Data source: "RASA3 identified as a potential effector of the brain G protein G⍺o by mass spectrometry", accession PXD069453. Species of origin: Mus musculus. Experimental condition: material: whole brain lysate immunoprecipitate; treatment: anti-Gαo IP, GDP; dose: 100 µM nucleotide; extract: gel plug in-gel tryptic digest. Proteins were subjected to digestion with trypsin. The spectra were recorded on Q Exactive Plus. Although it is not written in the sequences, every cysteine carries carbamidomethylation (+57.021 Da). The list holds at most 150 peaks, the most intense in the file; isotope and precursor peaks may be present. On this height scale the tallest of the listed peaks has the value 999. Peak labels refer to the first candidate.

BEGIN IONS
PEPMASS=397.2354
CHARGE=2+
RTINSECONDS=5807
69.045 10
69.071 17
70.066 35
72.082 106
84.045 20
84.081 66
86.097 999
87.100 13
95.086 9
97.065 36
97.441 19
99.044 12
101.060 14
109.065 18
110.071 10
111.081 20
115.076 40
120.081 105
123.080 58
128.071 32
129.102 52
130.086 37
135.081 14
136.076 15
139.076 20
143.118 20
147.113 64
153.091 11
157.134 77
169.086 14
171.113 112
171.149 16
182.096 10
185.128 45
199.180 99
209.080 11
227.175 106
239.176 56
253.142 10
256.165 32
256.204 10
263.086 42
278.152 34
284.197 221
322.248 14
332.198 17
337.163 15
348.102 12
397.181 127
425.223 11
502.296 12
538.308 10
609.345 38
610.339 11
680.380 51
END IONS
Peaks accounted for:
mz,ion
147.113,y1
278.152,y2
425.223,y3
538.308,y4
609.345,y5
680.380,y6
185.128,b2
256.165,b3
129.102,y1-H2O
130.086,y1-NH3
157.134,a2
332.198,internal-ALF
84.081,imm K-NH3
86.097,imm L/I
120.081,imm F
87.100,imm L/I iso1
Interpretation: IAALFMK
Est. probability: 99%
Monoisotopic mass: 792.4568 Da | Precursor error: -0.7 ppm | Matched intensity: 53% | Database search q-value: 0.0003 | Protein: Small G protein signaling modulator 1 (Sgsm1, Q8BPQ7) | Position in protein: 70-76 | Species: Mus musculus | Precursor neutral mass: 792.456 Da